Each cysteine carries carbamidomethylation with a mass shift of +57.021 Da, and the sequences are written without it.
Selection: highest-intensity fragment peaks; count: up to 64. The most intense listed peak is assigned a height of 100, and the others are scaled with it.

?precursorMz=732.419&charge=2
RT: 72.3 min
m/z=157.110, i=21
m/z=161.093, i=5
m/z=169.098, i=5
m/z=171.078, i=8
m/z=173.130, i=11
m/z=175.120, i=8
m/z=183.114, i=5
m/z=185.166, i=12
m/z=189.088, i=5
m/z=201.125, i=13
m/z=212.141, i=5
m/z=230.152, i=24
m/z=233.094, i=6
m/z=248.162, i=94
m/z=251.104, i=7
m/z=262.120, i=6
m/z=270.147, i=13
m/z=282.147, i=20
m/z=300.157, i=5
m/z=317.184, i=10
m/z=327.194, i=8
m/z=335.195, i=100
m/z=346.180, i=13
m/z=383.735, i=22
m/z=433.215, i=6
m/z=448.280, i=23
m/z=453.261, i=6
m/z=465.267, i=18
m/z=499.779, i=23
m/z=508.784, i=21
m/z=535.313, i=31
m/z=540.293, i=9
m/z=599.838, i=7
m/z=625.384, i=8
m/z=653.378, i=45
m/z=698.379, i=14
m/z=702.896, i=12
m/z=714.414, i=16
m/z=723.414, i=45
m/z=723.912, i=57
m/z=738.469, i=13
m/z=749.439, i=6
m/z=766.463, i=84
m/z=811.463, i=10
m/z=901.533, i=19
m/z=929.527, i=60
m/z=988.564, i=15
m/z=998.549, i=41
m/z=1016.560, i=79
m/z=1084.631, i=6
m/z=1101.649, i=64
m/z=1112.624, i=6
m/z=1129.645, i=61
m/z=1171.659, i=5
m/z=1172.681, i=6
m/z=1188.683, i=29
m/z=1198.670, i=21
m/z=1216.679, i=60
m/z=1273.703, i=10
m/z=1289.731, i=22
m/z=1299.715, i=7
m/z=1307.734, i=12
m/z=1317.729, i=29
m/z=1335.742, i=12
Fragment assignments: 335.195 (y3); 248.162 (y2); 766.463 (b7); 1016.560 (b9); 1101.649 (a10); 1129.645 (b10); 1216.679 (b11); 929.527 (b8); 723.912 (precursor-NH3 2+); 653.378 (b6); 723.414 (precursor-H2O 2+); 998.549 (b9-H2O); 535.313 (y5); 1188.683 (a11); 1317.729 (b12); 230.152 (y2-H2O); 499.779 (b9-H2O 2+); 448.280 (y4); 1289.731 (y12-H2O); 383.735 (b7 2+); 508.784 (b9 2+); 1198.670 (b11-H2O); 901.533 (a8); 465.267 (b8 2+); 988.564 (a9); 698.379 (y6); 738.469 (a7); 201.125 (SI internal); 1307.734 (y12); 173.130 (SI-CO internal); 811.463 (y7); 317.184 (y3-H2O); 540.293 (b5); 327.194 (b6 2+); 625.384 (a6); 171.078 (ST-H2O internal); 251.104 (YS internal); 599.838 (b11-H2O 2+); 1299.715 (b12-H2O); 749.439 (b7-NH3); 233.094 (YS-H2O internal); 1112.624 (b10-NH3); 453.261 (b4); 161.093 (ST-CO internal); 183.114 (SI-H2O internal); 169.098 (PA internal); 189.088 (ST internal)
Shortlist:
- RPAQSILYSLSTK [very high, 99%]
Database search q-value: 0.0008; Neutral mass: 1462.823 Da; Residues the ladder does not order: P2-Q4

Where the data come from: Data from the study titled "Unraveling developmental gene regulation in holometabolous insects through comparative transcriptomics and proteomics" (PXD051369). Sample: Bombyx mori. The sample: material: whole animal; time: egg, freshly laid (white); stage: egg. Digestion of the proteins employed trypsin. The peptide ions were fragmented by HCD; the mass spectrometer was Orbitrap Exploris 480.